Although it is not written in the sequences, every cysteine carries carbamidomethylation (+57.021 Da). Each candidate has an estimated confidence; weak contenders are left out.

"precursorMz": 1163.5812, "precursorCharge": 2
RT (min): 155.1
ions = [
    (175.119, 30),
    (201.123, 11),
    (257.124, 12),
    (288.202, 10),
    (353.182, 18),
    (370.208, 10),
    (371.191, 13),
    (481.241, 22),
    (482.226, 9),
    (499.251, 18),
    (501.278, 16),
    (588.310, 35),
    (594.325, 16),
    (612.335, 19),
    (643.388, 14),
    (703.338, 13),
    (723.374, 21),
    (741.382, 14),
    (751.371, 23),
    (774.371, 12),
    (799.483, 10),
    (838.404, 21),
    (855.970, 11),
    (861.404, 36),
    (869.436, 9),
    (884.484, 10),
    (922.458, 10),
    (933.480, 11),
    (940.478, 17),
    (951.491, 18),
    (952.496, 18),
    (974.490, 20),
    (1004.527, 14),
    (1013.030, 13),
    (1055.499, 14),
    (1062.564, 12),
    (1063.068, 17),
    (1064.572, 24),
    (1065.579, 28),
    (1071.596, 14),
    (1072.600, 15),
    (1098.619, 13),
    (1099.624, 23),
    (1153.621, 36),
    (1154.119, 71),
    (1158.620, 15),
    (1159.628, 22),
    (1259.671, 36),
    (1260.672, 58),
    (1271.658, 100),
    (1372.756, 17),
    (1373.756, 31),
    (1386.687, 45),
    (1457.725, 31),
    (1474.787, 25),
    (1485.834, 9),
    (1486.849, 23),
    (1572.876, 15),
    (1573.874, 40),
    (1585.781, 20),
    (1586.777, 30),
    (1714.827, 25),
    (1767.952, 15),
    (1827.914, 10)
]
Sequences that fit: {"ELQQLEQADPSLLSADSPTQR": 0.99}
Elemental formula: C97H160N28O38; Calculated monoisotopic mass: 2325.1448 Da; Matched intensity: 46%; Bonds covered: 14 of 20; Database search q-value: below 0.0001
Fragment annotation: 175.119 is y(1), 257.124 is int(QQ), 353.182 is b(3)-H2O, 370.208 is int(LQQ), 371.191 is b(3), 481.241 is b(4)-H2O, 482.226 is b(4)-NH3, 499.251 is b(4), 501.278 is y(4), 588.310 is y(5), 594.325 is b(5)-H2O, 612.335 is b(5), 703.338 is y(6), 723.374 is b(6)-H2O, 741.382 is b(6), 774.371 is y(7), 861.404 is y(8), 869.436 is b(7), 922.458 is b(8)-H2O, 940.478 is b(8), 974.490 is y(9), 1055.499 is b(9), 1271.658 is y(12), 1386.687 is y(13), 1457.725 is y(14), 1585.781 is y(15), 1586.777 is y(15) 13C, 1714.827 is y(16), 1827.914 is y(17)
Probably mixed in: SLVQEGHSLITSGSQGVNAAVIR [z=2] - 201.123 is b(2), 288.202 is y(2), 643.388 is y(6), 751.371 is b(7), 799.483 is y(8), 838.404 is b(8), 951.491 is b(9), 1064.572 is b(10), 1071.596 is y(11), 1158.620 is y(12), 1259.671 is y(13), 1372.756 is y(14), 1485.834 is y(15), 1572.876 is y(16)

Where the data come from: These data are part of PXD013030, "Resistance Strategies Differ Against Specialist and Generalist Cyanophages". Experimental condition: organism: Synechococcus; treatment: cyanophage infection. Digestion: trypsin. Measured on Q Exactive (HCD).